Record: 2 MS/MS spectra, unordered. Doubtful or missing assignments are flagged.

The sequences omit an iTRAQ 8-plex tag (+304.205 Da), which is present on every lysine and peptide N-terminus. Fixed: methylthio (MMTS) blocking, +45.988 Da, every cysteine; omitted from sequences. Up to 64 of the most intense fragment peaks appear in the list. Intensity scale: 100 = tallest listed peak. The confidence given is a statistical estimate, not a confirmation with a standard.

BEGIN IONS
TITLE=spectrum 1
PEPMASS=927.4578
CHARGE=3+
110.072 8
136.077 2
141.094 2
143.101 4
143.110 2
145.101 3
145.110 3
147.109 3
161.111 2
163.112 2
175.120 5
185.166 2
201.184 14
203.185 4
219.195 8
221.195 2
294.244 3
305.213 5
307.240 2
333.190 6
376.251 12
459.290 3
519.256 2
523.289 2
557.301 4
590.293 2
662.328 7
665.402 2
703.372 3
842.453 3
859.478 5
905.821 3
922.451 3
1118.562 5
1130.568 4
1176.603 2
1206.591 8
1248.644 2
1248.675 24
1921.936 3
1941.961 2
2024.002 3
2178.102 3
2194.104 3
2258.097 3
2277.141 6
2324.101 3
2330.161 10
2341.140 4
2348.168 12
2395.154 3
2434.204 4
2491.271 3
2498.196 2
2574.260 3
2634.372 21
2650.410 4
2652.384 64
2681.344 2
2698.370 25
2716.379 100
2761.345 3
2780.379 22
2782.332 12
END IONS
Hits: no reliable match

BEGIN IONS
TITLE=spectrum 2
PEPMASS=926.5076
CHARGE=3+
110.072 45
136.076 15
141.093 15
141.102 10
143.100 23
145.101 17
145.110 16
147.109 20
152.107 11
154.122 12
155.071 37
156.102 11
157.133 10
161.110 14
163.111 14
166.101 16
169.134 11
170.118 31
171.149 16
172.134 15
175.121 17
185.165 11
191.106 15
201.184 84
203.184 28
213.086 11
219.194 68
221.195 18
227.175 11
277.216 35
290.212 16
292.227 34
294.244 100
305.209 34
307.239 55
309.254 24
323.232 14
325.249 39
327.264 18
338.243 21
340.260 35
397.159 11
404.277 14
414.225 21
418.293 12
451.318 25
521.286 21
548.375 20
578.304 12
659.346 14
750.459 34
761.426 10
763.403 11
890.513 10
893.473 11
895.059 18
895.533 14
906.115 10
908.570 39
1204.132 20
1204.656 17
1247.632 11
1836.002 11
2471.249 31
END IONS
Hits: {"TDLEM(+15.99)QIEGLKEELAYLR isolated at M+2": 0.30}
Explained peaks: 136.076: imm(Y), 175.121: y1, 521.286: b2, 763.403: b4, 893.473: y7, 2471.249: b16-NH3

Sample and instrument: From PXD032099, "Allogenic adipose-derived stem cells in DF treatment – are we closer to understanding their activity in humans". The material is from Homo sapiens. Sample conditions: material: wound scraping; clinical group: neuropathic diabetic foot ulcer. Digestion protease: trypsin. Instrument | Q Exactive. Multiply charged fragments may be listed at their singly charged m/z, since the data were charge-deconvoluted.